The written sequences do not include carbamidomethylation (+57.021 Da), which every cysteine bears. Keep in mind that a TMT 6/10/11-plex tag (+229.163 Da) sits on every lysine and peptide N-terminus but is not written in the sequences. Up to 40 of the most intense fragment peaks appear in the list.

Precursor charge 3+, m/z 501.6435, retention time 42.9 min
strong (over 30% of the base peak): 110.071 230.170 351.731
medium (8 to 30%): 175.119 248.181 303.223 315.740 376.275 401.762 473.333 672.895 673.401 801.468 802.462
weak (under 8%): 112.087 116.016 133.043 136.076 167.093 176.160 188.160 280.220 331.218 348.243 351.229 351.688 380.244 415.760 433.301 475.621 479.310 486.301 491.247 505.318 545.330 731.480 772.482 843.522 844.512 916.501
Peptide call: KN[Deamidated]GAPAEK
Probability: 0.99
Competing matches: nothing close
Modified residues: deamidation on N2
Molecular formula: C58[13C]12H118N13[15N]3O19
Share of listed intensity explained: 51%
Cleavages seen: 6 of 7
Source protein: Acidic mammalian chitinase (CHIA, Q95M17)
Residues: 252-259
Taxon: Bos taurus
Order not shown by the fragments: P5-A6
Assignments:
230.170  whole tag
351.731  b2^2+
376.275  y1
380.244  b3^2+
415.760  b4^2+
505.318  y2
673.401  y4
731.480  a3
801.468  y6
916.501  y7

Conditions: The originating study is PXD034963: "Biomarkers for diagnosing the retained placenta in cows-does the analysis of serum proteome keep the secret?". Organism: Bos taurus. The study asked whether the serum proteome of dairy cows reveals biomarkers of retained placenta. Serum collected 12-24 h after calving from 9 cows with retained placenta and 6 with physiologic puerperium was compared by TMT-labelled LC-MS/MS, with each run holding five samples plus a pooled internal standard. The sample: material: serum; time: 12-24 h after calving; mixed groups: retained placenta and physiologic puerperium samples plus pooled internal standard. Protein digestion was performed with trypsin. Instrument for these spectra: Q Exactive.